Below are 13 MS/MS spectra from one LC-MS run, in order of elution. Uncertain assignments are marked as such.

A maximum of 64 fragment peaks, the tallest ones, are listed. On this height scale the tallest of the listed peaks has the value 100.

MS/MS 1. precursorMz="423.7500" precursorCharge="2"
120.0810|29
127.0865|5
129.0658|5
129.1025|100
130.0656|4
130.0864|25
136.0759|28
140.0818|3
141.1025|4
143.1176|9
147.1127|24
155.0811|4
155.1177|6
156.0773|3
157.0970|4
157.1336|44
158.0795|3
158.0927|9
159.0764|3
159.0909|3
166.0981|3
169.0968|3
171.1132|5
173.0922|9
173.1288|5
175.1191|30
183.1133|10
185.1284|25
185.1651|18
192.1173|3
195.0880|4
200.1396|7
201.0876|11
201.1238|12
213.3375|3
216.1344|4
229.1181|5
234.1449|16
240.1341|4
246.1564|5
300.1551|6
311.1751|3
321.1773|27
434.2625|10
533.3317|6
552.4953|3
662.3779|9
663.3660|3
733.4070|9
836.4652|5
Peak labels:
- y1 +K, 147.1127
- y2 +S, 234.1449
- y3 +S, 321.1773
- y4 +I, 434.2625
- y5 +V, 533.3317
- y6 +E, 662.3779
- y7 +A, 733.4070
- b2 +LA, 185.1284
- y1-H2O, 129.1025
- y1-NH3, 130.0864
- y2-H2O, 216.1344
- a2, 157.1336
- int. AEV, 300.1551
Candidates:
1. LAEVISSK (0.99)
Observed mass: 845.485 Da

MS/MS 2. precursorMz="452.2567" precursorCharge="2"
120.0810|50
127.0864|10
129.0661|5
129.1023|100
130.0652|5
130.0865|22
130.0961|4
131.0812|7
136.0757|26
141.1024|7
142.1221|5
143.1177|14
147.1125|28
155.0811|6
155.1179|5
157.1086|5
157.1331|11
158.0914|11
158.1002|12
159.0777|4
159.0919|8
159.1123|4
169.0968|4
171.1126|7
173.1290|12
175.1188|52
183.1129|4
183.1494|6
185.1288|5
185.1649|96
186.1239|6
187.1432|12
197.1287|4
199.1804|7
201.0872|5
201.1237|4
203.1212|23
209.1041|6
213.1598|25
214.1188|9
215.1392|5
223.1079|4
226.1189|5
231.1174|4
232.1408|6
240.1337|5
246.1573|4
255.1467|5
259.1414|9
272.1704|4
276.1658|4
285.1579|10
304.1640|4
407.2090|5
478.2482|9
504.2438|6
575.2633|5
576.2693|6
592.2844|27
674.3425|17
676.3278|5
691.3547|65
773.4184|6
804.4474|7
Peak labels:
- y1 +R, 175.1188
- y2 +T, 276.1658
- y3 +M, 407.2090
- y4 +A, 478.2482
- y5 +N, 592.2844
- y6 +V, 691.3547
- y7 +I, 804.4474
- b2 +VI, 213.1598
- y1-H2O, 157.1086
- y1-NH3, 158.0914
- y2-NH3, 259.1414
- y5-NH3, 575.2633
- a2, 185.1649
- int. VNA, 285.1579
Candidates:
1. VIVNAMTR (0.99)
Observed mass: 902.499 Da

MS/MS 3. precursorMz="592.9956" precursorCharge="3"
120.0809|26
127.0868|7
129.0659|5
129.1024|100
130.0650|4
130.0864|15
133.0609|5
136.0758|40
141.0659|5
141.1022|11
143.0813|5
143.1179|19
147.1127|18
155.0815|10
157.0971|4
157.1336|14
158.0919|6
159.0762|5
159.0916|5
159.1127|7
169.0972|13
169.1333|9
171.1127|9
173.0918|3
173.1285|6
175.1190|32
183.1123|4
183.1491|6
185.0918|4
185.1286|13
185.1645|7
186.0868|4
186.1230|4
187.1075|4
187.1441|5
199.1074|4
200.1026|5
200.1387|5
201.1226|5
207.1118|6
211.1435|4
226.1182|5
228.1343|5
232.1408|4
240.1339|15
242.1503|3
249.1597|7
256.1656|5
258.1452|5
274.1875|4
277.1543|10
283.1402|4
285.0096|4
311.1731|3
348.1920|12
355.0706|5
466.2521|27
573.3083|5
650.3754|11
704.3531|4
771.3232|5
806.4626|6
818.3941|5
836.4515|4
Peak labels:
- y1 +R, 175.1190
- y2 +G, 232.1408
- y4 +PH, 466.2521
- y6 +AI, 650.3754
- y8 +GV, 806.4626
- b2 +EK, 258.1452
- y1-NH3, 158.0919
- b2-H2O, 240.1339
Candidates:
1. EKLGSTGLGQGVAIPHGR (0.90)
Observed mass: 1775.965 Da

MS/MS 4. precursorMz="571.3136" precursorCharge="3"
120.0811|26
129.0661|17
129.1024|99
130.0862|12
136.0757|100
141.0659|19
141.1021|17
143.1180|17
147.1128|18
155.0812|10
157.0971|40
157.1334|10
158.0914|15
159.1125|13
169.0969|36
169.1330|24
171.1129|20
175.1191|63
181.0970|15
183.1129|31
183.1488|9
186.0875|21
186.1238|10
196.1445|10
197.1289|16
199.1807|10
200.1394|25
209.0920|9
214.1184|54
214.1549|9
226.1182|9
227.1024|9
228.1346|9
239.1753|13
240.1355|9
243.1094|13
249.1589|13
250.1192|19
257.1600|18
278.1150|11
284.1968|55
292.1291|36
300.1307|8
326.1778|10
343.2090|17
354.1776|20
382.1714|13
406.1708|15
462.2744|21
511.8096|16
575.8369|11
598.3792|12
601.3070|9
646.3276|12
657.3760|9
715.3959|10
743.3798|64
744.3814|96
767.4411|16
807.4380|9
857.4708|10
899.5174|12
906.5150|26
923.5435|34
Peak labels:
- y1 +R, 175.1191
- y3 +PA, 343.2090
- y5 +VR, 598.3792
- y8 +PVE, 923.5435
- y8^2, 462.2744
- y9^2 +V, 511.8096
- y10^2 +Q, 575.8369
- y11^2 +Y, 657.3760
- b2 +VG, 157.0971
- b3 +G, 214.1184
- y1-NH3, 158.0914
- y8-NH3, 906.5150
- b5-NH3, 382.1714
- a2, 129.1024
- a3, 186.1238
- int. GGA, 186.0875
- int. GAN, 243.1094
- int. GGAN, 300.1307
- int. NYQ, 406.1708
- immonium Y, 136.0757
Candidates:
1. VGGANYQVPVEVRPAR (0.99)
Observed mass: 1710.919 Da

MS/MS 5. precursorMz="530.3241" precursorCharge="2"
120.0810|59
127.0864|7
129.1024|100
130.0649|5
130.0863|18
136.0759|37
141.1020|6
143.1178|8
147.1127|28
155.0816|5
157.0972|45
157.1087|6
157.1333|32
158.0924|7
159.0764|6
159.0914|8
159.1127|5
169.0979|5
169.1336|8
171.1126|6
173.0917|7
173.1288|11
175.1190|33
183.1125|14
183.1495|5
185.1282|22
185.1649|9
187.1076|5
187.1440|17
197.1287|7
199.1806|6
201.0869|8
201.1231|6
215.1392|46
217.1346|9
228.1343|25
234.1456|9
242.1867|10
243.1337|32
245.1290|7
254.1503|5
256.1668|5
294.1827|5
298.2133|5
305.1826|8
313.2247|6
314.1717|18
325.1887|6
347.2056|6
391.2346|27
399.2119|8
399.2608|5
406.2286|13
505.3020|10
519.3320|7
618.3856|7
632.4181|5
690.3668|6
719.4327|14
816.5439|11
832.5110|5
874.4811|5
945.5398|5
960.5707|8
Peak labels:
- y1 +K, 147.1127
- y2 +S, 234.1456
- y3 +A, 305.1826
- y4 +T, 406.2286
- y5 +V, 505.3020
- y6 +I, 618.3856
- y7 +T, 719.4327
- y8 +L, 832.5110
- y10 +GA, 960.5707
- b2 +VG, 157.0972
- b3 +A, 228.1343
- y1-NH3, 130.0863
- a2, 129.1024
- int. ALTI, 399.2608
Candidates:
1. VGALTIVTASK (0.98)
Observed mass: 1058.634 Da

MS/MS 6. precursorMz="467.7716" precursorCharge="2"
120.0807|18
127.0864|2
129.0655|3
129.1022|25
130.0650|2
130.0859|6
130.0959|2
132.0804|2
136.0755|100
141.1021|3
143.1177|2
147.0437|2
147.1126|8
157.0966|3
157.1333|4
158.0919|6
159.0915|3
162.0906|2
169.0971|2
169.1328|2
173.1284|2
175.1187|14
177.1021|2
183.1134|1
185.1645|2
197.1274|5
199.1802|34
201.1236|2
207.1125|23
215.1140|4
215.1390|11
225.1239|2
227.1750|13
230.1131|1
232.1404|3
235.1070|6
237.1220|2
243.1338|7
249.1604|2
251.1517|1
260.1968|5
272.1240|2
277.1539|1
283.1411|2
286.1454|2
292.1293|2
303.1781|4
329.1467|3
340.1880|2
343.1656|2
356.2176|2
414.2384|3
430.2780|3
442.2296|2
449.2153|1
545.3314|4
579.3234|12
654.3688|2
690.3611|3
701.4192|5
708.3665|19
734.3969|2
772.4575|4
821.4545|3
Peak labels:
- y1 +R, 175.1187
- y2 +G, 232.1404
- y3 +A, 303.1781
- y5 +IY, 579.3234
- y6 +E, 708.3665
- y7 +L, 821.4545
- b2 +LL, 227.1750
- b3 +E, 356.2176
- y1-NH3, 158.0919
- y2-NH3, 215.1140
- y4-NH3, 449.2153
- y6-H2O, 690.3611
- a2, 199.1802
- int. AG, 129.0655
- int. YA-CO, 207.1125
- int. LE-CO, 215.1390
- int. LE-H2O, 225.1239
- int. YA, 235.1070
- int. LE, 243.1338
- int. IY-CO, 249.1604
- int. IY, 277.1539
- int. YAG, 292.1293
- immonium Y, 136.0755
Candidates:
1. LLEIYAGR (0.99)
Observed mass: 933.529 Da

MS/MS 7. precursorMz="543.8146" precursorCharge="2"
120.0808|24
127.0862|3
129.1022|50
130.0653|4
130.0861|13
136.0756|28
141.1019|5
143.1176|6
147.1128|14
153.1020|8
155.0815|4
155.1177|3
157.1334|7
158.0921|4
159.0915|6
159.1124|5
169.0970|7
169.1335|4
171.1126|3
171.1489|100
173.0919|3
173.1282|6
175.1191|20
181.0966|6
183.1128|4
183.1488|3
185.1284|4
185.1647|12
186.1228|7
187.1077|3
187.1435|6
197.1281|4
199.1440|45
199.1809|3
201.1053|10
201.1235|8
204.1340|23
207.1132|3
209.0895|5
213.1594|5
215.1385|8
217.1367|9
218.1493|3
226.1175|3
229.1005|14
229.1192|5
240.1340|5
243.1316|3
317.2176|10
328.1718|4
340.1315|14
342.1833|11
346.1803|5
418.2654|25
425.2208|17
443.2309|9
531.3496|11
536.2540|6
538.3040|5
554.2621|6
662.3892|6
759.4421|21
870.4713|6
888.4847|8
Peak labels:
- y1 +K, 147.1128
- y2 +G, 204.1340
- y3 +L, 317.2176
- y4 +T, 418.2654
- y5 +I, 531.3496
- y6 +M, 662.3892
- y7 +P, 759.4421
- y8 +E, 888.4847
- b2 +VV, 199.1440
- y1-H2O, 129.1022
- y1-NH3, 130.0861
- y2-H2O, 186.1228
- y2-NH3, 187.1077
- y8-H2O, 870.4713
- a2, 171.1489
- int. LG-CO, 143.1176
- int. LG, 171.1126
- int. IT-CO, 187.1435
- int. IT-H2O, 197.1281
- int. PM-CO, 201.1053
- int. VE-CO, 201.1235
- int. IT, 215.1385
- int. PM, 229.1005
- int. VE, 229.1192
- int. PMI, 342.1833
- int. MIT, 346.1803
- int. PMIT, 443.2309
Candidates:
1. VVEPMITLGK (0.50)
2. VVEPMITIGK (0.50)
Observed mass: 1085.615 Da

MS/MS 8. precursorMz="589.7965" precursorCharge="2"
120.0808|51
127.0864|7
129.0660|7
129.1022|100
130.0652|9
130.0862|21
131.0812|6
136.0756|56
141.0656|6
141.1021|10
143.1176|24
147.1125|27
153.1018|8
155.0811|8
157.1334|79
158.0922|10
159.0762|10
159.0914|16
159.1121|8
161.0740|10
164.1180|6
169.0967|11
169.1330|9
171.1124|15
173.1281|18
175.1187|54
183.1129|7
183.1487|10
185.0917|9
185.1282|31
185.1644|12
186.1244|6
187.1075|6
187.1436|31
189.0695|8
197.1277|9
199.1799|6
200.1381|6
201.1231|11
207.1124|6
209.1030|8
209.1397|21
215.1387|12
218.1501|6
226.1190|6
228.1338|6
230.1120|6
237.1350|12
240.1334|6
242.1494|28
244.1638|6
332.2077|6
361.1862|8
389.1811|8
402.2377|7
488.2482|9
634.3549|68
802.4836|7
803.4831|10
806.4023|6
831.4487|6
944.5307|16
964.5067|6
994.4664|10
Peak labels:
- y1 +K, 147.1125
- y6, 634.3549
- y8 +GD, 806.4023
- y10 +GM, 994.4664
- b2 +AL, 185.1282
- b3 +G, 242.1494
- y1-H2O, 129.1022
- y1-NH3, 130.0862
- a2, 157.1334
- int. PSGF, 389.1811
- int. PSGFV, 488.2482
- immonium F, 120.0808
Candidates:
1. ALGMGDPSGFVK (0.90)
Observed mass: 1177.578 Da

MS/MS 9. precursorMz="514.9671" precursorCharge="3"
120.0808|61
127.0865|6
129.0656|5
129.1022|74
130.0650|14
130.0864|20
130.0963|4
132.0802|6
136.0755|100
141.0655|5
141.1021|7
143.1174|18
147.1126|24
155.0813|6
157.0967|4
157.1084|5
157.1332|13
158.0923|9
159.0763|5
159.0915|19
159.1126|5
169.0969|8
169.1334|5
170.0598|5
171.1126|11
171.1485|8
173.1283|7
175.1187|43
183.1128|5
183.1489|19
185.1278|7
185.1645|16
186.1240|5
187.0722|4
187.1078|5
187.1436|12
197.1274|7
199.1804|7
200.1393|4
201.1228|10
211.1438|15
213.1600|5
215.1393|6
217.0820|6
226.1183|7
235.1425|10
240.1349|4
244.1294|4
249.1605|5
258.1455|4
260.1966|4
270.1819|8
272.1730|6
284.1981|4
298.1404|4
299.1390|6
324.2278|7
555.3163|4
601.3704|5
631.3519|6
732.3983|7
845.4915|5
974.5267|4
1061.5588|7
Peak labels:
- y1 +R, 175.1187
- y5, 631.3519
- y6 +T, 732.3983
- y7 +L, 845.4915
- y8 +E, 974.5267
- y9 +S, 1061.5588
- b2 +LG, 171.1126
- b3 +L, 284.1981
- y1-H2O, 157.1084
- y1-NH3, 158.0923
- a2, 143.1174
Candidates:
1. LGLVVSELTAEQKR (0.99)
Observed mass: 1541.879 Da

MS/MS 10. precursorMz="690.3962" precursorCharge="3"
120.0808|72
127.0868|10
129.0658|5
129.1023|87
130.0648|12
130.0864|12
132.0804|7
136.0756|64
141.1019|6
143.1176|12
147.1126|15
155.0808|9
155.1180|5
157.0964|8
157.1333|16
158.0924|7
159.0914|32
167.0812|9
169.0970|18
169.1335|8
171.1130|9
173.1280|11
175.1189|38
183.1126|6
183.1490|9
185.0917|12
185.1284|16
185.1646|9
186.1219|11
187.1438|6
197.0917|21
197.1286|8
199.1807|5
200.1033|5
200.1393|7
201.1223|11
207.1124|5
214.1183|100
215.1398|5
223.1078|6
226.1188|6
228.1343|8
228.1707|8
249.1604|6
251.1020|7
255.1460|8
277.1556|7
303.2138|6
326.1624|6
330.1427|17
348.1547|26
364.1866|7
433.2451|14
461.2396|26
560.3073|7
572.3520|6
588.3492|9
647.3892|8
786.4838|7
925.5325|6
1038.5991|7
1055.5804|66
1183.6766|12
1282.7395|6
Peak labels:
- y1 +R, 175.1189
- y5, 588.3492
- y7 +VV, 786.4838
- y10 +PGD, 1055.5804
- y11 +K, 1183.6766
- y12 +V, 1282.7395
- b2 +VN, 214.1183
- y1-NH3, 158.0924
- b2-NH3, 197.0917
- a2, 186.1219
- int. PSY-H2O, 330.1427
- int. PSY, 348.1547
- int. SYI, 364.1866
- int. IPSY, 461.2396
- int. PSYIV, 560.3073
- immonium Y, 136.0756
Candidates:
1. VNIPSYIVKPGDVVQLTAR (0.90)
Observed mass: 2068.167 Da

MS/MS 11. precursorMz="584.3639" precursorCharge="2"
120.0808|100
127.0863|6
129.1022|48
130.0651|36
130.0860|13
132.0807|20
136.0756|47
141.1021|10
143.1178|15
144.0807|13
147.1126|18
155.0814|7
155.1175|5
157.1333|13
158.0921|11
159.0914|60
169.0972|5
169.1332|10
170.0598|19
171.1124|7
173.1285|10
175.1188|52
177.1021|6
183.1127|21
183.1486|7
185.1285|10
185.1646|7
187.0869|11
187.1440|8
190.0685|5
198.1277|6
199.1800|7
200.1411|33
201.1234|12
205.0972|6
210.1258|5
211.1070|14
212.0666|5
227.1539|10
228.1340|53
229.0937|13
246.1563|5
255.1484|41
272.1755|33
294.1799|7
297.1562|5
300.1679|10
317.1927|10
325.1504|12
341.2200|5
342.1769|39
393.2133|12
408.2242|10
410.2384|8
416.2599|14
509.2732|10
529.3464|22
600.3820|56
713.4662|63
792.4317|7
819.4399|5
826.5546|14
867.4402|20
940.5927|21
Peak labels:
- y1 +R, 175.1188
- y2 +A, 246.1563
- y3 +A, 317.1927
- y4 +V, 416.2599
- y5 +L, 529.3464
- y6 +A, 600.3820
- y7 +L, 713.4662
- y8 +L, 826.5546
- y9 +N, 940.5927
- b2 +LN, 228.1340
- b3 +N, 342.1769
- y1-NH3, 158.0921
- y3-NH3, 300.1679
- b2-H2O, 210.1258
- b2-NH3, 211.1070
- b3-NH3, 325.1504
- a2, 200.1411
- int. NLL, 341.2200
Candidates:
1. LNNLLALVAAR (0.99)
Observed mass: 1166.713 Da

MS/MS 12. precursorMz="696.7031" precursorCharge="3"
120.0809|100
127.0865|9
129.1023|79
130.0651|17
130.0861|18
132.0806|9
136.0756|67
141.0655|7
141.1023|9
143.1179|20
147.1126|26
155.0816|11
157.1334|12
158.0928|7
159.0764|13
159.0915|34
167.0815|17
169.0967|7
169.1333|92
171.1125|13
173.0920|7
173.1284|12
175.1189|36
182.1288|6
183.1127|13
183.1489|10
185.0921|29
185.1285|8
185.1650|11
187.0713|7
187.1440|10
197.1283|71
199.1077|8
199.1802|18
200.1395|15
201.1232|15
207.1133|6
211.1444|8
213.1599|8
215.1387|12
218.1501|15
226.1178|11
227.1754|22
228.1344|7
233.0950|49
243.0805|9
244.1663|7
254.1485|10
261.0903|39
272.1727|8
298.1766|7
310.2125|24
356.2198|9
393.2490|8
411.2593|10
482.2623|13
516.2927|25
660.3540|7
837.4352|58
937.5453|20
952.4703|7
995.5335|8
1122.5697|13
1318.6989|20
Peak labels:
- y1 +R, 175.1189
- y2 +P, 272.1727
- y4 +PF, 516.2927
- y7 +PSH, 837.4352
- y8 +D, 952.4703
- y10 +GL, 1122.5697
- y12 +PV, 1318.6989
- b2 +EM, 261.0903
- y1-NH3, 158.0928
- b2-H2O, 243.0805
- a2, 233.0950
- int. PVG, 254.1485
- int. TPV, 298.1766
- int. PVL, 310.2125
- int. PVLT, 411.2593
- int. PVGLD, 482.2623
- immonium F, 120.0809
Candidates:
1. EMVPVLTPVGLDPSHPFPR (0.90)
Observed mass: 2087.087 Da

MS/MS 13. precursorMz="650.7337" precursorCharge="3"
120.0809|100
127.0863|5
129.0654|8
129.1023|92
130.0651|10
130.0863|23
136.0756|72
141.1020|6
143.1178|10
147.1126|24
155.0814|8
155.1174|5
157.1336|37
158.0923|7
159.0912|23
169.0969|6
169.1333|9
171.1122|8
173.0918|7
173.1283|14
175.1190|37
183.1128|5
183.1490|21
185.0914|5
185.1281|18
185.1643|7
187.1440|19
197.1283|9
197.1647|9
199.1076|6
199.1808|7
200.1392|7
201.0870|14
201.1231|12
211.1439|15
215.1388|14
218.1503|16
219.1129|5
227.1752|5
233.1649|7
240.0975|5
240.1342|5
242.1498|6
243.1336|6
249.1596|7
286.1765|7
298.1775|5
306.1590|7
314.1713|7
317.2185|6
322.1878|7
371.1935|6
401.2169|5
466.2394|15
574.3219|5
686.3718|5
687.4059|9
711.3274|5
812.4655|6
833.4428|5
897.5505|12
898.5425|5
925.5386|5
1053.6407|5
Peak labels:
- y1 +K, 147.1126
- y2 +A, 218.1503
- y3 +V, 317.2185
- y5 +EQ, 574.3219
- y6 +L, 687.4059
- y8 +PI, 897.5505
- b9, 1053.6407
- y1-H2O, 129.1023
- y1-NH3, 130.0863
- y2-H2O, 200.1392
- y2-NH3, 201.1231
Candidates:
1. KISNIRDLLPILEQVAK (0.90)
Observed mass: 1949.179 Da

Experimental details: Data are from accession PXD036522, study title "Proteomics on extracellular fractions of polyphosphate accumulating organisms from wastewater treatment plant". An enrichment culture of polyphosphate accumulating organisms (dominated by Ca. Accumulibacter and Dechloromonas) was grown in an anaerobic-aerobic sequencing batch reactor simulating enhanced biological phosphate removal. The carbon source was switched to uniformly 13C-labelled acetate for 32 cycles (8 days), and biomass was sampled at the end of aerobic phases to follow 13C incorporation into extracellular polymeric substance proteins and estimate protein turnover. The sample: organism: polyphosphate accumulating organism enrichment (Ca. Accumulibacter, Dechloromonas); material: extracellular polymeric substances of enrichment biomass; treatment: 13C-acetate labelling; medium: mineral medium with acetate and yeast extract; setting: anaerobic-aerobic sequencing batch reactor, end of aerobic phase; extract: alkaline EPS extraction (0.1 M NaOH, 80 °C). The protein sample was treated with trypsin for digestion. For these measurements the instrument was Q Exactive and fragmentation was done by HCD.